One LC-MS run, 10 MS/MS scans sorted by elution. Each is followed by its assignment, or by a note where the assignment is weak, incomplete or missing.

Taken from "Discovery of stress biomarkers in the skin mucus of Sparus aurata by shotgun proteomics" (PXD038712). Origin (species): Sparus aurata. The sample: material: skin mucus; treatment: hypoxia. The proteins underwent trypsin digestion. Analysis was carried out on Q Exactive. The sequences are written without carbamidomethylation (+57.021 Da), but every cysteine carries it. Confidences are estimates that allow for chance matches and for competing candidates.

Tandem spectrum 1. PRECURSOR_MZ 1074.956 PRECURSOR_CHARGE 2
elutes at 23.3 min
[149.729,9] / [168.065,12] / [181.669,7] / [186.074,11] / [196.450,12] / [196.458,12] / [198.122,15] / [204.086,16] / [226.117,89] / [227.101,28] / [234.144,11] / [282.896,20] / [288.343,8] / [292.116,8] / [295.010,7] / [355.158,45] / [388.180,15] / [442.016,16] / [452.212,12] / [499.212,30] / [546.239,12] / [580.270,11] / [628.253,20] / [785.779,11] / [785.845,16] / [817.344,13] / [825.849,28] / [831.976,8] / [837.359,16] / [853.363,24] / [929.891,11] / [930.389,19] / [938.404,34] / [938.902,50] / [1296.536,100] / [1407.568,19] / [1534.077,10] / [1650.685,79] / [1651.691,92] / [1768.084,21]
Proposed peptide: SGEPQPEQPETDETSSSESK - 60%; or something unlisted - 40%
Peak labels:
234.144 y2
355.158 int. EPQ
452.212 int. EPQP
499.212 b5
580.270 int. PQPEQ
825.849 y15++
853.363 b8
929.891 y17-NH3++
930.389 y17-NH3++ M+1
938.404 y17++
938.902 y17++ M+1
1296.536 y12
1650.685 y15
1651.691 y15 M+1

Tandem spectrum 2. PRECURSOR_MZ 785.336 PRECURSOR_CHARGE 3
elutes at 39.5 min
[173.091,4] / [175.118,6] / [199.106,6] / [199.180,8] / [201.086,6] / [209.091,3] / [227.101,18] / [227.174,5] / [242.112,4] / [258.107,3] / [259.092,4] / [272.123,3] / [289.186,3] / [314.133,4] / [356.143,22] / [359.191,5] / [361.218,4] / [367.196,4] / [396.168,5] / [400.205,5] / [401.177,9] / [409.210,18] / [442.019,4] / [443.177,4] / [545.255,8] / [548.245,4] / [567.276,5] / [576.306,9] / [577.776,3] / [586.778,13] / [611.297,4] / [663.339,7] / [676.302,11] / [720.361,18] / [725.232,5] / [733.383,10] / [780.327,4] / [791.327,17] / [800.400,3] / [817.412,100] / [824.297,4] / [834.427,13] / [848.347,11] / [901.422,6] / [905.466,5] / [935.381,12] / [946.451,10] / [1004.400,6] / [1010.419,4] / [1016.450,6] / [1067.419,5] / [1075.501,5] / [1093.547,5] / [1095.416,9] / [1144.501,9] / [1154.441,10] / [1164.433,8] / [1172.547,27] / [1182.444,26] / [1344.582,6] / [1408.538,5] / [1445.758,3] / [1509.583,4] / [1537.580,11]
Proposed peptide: no reliable match

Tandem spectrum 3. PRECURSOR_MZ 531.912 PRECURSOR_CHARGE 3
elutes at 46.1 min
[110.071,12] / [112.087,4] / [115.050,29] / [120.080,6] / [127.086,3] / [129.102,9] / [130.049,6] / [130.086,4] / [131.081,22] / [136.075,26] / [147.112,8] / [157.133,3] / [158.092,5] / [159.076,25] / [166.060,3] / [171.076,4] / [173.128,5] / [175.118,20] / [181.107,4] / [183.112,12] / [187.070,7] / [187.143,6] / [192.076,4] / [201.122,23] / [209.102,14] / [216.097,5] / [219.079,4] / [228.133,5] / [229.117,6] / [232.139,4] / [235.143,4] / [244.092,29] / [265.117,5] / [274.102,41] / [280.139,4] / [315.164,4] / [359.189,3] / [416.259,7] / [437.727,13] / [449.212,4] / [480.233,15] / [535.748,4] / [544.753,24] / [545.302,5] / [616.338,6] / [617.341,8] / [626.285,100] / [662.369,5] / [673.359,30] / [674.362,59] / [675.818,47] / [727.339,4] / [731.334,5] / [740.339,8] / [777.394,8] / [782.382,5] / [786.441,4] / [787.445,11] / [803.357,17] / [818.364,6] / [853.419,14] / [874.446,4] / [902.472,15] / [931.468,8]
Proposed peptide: no peptide assigned

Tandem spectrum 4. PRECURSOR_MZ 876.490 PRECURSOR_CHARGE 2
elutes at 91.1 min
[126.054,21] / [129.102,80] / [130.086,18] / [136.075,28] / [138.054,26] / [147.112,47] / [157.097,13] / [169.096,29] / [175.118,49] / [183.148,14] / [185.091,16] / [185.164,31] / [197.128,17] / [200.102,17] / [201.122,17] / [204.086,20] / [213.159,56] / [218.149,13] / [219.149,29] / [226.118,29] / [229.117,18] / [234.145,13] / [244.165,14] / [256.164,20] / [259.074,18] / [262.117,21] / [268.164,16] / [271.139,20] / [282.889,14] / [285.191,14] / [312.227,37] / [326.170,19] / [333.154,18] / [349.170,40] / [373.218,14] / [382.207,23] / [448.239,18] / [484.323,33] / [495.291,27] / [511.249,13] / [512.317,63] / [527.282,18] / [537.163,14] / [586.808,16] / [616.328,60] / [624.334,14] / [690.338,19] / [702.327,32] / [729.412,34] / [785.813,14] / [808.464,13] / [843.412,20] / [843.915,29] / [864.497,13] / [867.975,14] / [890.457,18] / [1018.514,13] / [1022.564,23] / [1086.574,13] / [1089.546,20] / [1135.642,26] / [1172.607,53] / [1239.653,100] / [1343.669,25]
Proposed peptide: no peptide assigned

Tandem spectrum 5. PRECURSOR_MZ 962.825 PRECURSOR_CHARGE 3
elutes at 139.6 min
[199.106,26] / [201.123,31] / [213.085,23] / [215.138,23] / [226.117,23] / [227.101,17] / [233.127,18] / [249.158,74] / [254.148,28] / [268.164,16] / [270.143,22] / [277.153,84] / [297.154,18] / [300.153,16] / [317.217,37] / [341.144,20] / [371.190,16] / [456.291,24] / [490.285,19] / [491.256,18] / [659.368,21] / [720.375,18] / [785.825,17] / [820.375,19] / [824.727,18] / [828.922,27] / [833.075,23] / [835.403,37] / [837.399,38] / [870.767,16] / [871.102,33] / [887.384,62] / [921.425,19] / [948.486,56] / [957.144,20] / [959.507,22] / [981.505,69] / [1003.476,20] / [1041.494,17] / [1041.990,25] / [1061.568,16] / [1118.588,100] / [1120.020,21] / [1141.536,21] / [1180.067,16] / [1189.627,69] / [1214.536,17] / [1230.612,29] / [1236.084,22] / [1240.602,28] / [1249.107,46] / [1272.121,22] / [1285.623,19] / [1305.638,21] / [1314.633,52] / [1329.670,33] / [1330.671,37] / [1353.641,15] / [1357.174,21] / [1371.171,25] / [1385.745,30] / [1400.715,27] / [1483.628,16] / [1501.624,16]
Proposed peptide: YILPYPPDRDDRGDAHTVFQNVGLK - 90%
Peak labels:
249.158 a2
277.153 b2
317.217 y3
828.922 y15++
833.075 y22+++
837.399 b14++
870.767 y23+++
871.102 y23+++ M+1
957.144 prec-NH3+++
1041.494 b18++
1041.990 b18++ M+1
1230.612 b10
1236.084 b21++
1240.602 y22-NH3++
1249.107 y22++
1285.623 b22++
1305.638 y23++

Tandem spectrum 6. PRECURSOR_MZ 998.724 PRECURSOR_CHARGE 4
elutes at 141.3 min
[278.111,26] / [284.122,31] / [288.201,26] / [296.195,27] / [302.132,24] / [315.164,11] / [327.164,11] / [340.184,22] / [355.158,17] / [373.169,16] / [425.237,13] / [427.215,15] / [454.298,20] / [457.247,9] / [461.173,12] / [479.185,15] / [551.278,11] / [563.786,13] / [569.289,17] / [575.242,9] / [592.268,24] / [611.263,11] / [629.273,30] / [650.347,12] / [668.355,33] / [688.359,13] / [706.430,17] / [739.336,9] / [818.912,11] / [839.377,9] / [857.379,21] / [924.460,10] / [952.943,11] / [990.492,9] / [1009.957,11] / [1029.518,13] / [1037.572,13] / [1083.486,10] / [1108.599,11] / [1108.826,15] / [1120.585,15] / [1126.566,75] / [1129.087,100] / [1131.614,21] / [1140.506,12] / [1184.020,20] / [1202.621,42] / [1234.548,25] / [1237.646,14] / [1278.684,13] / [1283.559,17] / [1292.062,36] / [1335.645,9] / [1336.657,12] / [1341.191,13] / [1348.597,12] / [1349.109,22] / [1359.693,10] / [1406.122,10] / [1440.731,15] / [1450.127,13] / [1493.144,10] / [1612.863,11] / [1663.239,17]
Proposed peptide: ETAAPVVPELSSDIDTSNFDDIEEDRGEEETFPIPK - 90%
Peak labels:
284.122 b3-H2O
296.195 int. PVV
302.132 b3
340.184 int. PEL
355.158 b4-H2O
373.169 b4
425.237 int. VVPE
427.215 int. PELS
454.298 y4
551.278 b6-H2O
569.289 b6
629.273 int. PELSSD
650.347 b7-H2O
668.355 b7
1009.957 y17++
1083.486 y18++
1108.826 y29+++
1140.506 y19++
1184.020 y20++
1234.548 y21++
1283.559 y22-NH3++
1292.062 y22++
1348.597 y23++
1349.109 y23++ M+1
1406.122 y24++
1493.144 y26++
Likely interfering peptide: NYSNIFPPSATLHLSNIPPSVVEDDLR/3 at m/z 999.17, with b2 278.111, y2 288.201, b4 479.185, b5 592.268, b6 739.336, y9 1029.518, y10 1126.566

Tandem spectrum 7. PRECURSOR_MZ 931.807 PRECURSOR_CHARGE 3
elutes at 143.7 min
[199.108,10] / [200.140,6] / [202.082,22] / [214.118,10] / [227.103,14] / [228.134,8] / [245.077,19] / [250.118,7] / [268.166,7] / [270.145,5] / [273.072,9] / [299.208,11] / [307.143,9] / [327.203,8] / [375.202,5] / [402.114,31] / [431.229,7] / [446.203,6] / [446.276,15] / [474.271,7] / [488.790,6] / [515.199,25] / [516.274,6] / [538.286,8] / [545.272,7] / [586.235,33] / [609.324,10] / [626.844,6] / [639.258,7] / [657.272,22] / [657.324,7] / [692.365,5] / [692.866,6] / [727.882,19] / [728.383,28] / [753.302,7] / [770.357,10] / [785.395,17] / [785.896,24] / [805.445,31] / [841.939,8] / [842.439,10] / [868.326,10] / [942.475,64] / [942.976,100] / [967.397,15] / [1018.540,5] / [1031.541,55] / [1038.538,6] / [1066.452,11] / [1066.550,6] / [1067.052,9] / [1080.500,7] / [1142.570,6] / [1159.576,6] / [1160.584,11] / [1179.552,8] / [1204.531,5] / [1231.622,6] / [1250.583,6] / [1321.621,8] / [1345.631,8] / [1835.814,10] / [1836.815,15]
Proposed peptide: GVGLFPSNFVTTNLNAEPEPVAYVEK at M+1 - 90%
Peak labels:
214.118 b3
299.208 a4
327.203 b4
446.276 a5
474.271 b5
516.274 y9++
538.286 y4
609.324 y5
805.445 y7
1018.540 b10
1031.541 y9
1142.570 y10-H2O
1160.584 y10
1231.622 y11

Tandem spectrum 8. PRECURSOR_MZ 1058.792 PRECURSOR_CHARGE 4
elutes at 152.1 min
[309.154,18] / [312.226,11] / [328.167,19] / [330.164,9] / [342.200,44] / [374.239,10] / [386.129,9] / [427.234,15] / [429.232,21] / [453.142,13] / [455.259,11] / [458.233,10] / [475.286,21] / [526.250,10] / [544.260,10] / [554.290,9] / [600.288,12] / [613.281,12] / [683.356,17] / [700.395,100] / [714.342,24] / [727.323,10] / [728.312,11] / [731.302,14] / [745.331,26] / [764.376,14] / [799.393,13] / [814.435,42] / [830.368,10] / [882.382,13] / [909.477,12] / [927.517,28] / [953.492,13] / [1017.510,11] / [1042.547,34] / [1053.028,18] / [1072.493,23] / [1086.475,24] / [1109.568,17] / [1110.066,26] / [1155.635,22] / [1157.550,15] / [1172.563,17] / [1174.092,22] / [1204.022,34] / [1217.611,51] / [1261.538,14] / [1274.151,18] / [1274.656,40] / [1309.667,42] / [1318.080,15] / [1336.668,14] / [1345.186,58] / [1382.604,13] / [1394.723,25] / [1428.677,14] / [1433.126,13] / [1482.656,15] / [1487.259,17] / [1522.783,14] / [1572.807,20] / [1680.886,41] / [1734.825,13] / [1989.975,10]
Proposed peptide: unidentified

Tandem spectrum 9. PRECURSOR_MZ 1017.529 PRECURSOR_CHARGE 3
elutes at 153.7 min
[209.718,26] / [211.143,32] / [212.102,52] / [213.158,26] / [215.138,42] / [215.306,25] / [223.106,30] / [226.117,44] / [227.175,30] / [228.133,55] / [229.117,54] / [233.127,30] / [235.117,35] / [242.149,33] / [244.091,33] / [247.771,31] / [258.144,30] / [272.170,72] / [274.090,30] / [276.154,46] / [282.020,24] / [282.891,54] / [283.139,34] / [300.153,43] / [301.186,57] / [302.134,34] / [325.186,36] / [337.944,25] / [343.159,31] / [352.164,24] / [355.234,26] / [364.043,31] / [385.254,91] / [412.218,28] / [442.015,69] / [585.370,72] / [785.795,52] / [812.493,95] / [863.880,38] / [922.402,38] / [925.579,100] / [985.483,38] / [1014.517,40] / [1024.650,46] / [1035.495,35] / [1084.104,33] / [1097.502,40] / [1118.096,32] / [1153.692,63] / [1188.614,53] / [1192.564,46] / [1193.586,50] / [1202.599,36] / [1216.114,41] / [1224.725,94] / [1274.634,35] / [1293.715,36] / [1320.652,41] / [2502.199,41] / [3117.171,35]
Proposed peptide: no peptide assigned

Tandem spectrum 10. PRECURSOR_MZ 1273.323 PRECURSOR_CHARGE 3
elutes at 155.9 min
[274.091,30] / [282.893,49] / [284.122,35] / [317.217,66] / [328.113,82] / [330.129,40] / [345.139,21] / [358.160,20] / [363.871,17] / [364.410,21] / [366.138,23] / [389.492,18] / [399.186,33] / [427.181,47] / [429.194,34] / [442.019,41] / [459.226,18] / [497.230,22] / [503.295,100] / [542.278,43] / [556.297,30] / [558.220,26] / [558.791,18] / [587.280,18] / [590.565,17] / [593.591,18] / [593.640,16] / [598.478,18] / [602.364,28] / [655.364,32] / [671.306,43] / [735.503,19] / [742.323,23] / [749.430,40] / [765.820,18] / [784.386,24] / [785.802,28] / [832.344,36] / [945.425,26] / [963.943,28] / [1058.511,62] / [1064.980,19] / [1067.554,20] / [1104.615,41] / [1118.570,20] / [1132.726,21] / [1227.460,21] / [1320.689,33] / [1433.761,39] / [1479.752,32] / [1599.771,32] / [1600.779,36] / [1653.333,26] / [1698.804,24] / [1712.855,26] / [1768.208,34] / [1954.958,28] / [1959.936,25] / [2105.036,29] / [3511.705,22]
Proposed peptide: no peptide assigned